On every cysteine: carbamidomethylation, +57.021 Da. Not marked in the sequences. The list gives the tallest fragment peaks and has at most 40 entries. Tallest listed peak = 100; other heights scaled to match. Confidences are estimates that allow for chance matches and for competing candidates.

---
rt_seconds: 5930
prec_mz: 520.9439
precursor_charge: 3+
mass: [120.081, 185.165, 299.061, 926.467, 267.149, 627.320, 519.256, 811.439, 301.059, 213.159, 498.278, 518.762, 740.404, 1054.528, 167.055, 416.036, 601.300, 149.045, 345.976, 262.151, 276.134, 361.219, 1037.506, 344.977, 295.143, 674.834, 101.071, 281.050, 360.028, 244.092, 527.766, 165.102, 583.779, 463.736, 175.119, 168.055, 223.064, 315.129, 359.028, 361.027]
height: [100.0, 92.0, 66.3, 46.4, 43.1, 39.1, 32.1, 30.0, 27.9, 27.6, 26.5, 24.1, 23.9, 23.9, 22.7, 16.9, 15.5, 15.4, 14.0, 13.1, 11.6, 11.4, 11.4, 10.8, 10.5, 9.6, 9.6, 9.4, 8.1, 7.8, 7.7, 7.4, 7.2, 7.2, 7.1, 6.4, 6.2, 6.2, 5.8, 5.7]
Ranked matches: {"LVFFQDAIEHVSR": 0.99}
Modified residues: none | Molecular formula: C72H109N19O20 | Precursor mass error: +0.2 ppm | Matched intensity: 73% | Cleavages seen: 11 of 12 | Protein match: Dynein axonemal heavy chain 6 (DNAH6, Q9C0G6) | Taxon: Homo sapiens | Order not shown by the fragments: L1-V2
Annotation:
120.081,imm. F
185.165,a2
926.467,y8
267.149,FF-CO internal
627.320,y5
519.256,y9-NH3 2+
811.439,y7
213.159,b2
498.278,y4
518.762,y9-H2O 2+
740.404,y6
1054.528,y9
601.300,y10 2+
262.151,y2
276.134,FQ internal
361.219,y3
1037.506,y9-NH3
295.143,FF internal
674.834,y11 2+
101.071,imm. Q
244.092,QD internal
527.766,y9 2+
463.736,y8 2+
175.119,y1
315.129,QDA internal

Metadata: Material from Homo sapiens was analysed. Recorded for this sample: material: ejaculated spermatozoa. The enzyme used for digestion was trypsin. The experiment used HCD for fragmentation.